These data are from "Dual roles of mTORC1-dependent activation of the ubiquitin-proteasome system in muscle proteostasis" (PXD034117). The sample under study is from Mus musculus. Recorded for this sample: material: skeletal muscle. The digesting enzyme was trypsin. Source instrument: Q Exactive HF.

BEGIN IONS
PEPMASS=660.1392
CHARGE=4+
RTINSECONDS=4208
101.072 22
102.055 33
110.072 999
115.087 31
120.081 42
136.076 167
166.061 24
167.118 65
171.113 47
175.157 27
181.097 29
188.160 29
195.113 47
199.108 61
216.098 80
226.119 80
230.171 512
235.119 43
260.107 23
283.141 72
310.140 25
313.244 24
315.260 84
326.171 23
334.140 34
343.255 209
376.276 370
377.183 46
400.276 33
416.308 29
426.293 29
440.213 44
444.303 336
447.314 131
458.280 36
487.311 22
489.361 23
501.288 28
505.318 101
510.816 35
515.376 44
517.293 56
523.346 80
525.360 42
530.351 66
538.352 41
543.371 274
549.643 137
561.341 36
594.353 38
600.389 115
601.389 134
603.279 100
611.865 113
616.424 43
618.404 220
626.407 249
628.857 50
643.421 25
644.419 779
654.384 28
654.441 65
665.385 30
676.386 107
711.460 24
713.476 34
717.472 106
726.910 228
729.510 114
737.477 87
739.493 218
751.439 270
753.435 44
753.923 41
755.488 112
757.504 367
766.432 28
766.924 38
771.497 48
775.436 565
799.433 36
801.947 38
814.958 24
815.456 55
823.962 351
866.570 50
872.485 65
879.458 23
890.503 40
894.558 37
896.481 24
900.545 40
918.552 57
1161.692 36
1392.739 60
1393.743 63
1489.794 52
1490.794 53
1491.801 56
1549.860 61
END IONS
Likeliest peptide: [TMT6plex]-LTVTLHPPPTETTLRPMFK[TMT6plex]
Reliability: 99%
Other possibilities: none found
Mods: a TMT 6/10/11-plex tag on the N-terminus and a TMT 6/10/11-plex tag on K19
Elemental formula: C116[13C]8H203N27[15N]2O31S
Intensity explained: 71%
Backbone bonds with an ion: 17 of 18
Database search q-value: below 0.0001
Annotation: 102.055 -> immonium E, 110.072 -> immonium H, 120.081 -> immonium F, 167.118 -> int. PP-CO, 171.113 -> int. PT-CO, 181.097 -> int. PT-H2O, 195.113 -> int. PP, 199.108 -> int. PT, 230.171 -> tag ion, 235.119 -> int. HP, 315.260 -> a1, 343.255 -> b1, 376.276 -> y1, 416.308 -> a2, 426.293 -> b2-H2O, 444.303 -> b2, 487.311 -> b7-H2O 2+, 510.816 -> y6 2+, 515.376 -> a3, 517.293 -> y11 3+, 523.346 -> y2, 525.360 -> b3-H2O, 543.371 -> b3, 549.643 -> y12 3+, 561.341 -> y7 2+, 611.865 -> y8 2+, 616.424 -> a4, 626.407 -> b4-H2O, 644.419 -> b4, 654.384 -> y3, 676.386 -> y9 2+, 726.910 -> y10 2+, 729.510 -> a5, 739.493 -> b5-H2O, 751.439 -> y4, 757.504 -> b5, 766.432 -> y11-H2O 2+, 766.924 -> y11-NH3 2+, 775.436 -> y11 2+, 814.958 -> y12-H2O 2+, 815.456 -> y12-NH3 2+, 823.962 -> y12 2+, 866.570 -> a6, 872.485 -> y13 2+, 894.558 -> b6, 1549.860 -> y11